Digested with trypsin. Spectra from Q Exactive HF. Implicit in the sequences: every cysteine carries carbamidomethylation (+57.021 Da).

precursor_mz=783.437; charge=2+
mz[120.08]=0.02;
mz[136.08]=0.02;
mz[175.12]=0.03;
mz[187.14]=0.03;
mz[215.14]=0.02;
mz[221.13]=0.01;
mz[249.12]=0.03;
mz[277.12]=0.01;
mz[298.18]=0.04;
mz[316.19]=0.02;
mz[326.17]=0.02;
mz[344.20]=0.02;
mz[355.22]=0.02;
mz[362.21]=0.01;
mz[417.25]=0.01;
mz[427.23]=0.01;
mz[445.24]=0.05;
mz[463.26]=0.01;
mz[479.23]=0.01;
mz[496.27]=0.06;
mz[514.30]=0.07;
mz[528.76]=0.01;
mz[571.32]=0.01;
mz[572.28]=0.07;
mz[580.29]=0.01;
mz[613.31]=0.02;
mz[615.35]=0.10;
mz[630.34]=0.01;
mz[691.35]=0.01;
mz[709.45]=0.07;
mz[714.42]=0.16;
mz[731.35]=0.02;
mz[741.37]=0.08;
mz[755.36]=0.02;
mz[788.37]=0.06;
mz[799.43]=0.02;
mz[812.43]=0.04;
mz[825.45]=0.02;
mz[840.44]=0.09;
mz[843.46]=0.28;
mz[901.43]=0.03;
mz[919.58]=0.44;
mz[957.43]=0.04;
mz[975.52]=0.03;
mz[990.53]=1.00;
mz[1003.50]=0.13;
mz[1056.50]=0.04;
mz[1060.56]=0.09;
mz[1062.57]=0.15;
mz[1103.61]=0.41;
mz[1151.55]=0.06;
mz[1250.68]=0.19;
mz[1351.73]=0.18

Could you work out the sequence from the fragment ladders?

The precursor's neutral mass is 1564.859 Da, given m/z 783.437 and charge 2+.

y ions, from the C-terminus, starting at water plus a proton (19.018):
y1 175.12: +156.10 = R
y3 417.25: +242.13 = a gap (could be E + L/I, or K + N, in either order)
y4 514.30: +97.05 = P
y5 615.35: +101.05 = T
y6 714.42: +99.07 = V
y7 843.46: +129.04 = E
y8 990.53: +147.07 = F
y9 1103.61: +113.08 = L/I
y10 1250.68: +147.07 = F
y11 1351.73: +101.05 = T
Last y ion to MH+: 214.14 = a gap (could be L/I + T, in either order)

b ladder, starting at 1.007 for a proton, read from the N-terminus:
b2 215.14: +214.13 = a gap (could be L/I + T, in either order)
b3 316.19: +101.05 = T
b4 463.26: +147.07 = F

So far the sequence reads {214.13}TFLFEVTP{242.13}R, with masses in place of the unread parts. Each L may be isoleucine.

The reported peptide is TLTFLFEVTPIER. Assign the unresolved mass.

- TL: calculated 214.132, observed 214.13
- IE: calculated 242.127, observed 242.13
The peptide's calculated mass is 1564.850 Da.

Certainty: 99%
Fragment ions: 175.12 y(1), 417.25 y(3), 514.30 y(4), 615.35 y(5), 714.42 y(6), 843.46 y(7), 990.53 y(8), 1103.61 y(9), 1250.68 y(10), 1351.73 y(11), 215.14 b(2), 316.19 b(3), 463.26 b(4), 825.45 y(7)-18, 298.18 b(3)-18, 445.24 b(4)-18, 187.14 a(2), 221.13 int TF-28, 249.12 int TF, 277.12 int FE, 344.20 int LTF-18, 362.21 int LTF, 120.08 imm F
Apparently also in the isolation window: HAFSLGQVYPEVVPLPPVLQR, charge 3, m/z 782.77; its peaks: 741.37 b(7), 840.44 b(8), 919.58 y(8), 1003.50 b(9)